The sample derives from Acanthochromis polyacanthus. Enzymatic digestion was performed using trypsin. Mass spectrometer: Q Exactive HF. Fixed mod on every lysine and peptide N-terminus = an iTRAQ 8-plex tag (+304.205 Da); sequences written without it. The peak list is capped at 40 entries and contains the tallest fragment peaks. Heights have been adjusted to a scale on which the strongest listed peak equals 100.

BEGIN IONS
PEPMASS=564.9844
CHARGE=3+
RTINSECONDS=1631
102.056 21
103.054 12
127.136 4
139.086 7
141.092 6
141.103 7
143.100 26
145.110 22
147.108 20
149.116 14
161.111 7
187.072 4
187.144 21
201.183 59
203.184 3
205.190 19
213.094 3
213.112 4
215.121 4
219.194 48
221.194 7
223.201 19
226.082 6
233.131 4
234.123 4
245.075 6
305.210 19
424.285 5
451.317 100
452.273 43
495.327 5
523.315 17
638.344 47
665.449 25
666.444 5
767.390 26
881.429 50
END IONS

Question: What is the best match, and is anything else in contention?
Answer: FADENFTLK (near certain, 99%)

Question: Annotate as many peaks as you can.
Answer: 451.317 = y1; 881.429 = b5; 638.344 = b3; 767.390 = b4; 665.449 = y3; 102.056 = immonium E; 305.210 = intact tag; 523.315 = b2; 245.075 = internal DE; 424.285 = a1; 495.327 = a2; 187.072 = internal AD

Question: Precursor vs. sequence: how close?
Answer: m/z (calc) = 564.9854; error = -1.8 ppm.

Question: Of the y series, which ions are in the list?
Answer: y1 and y3.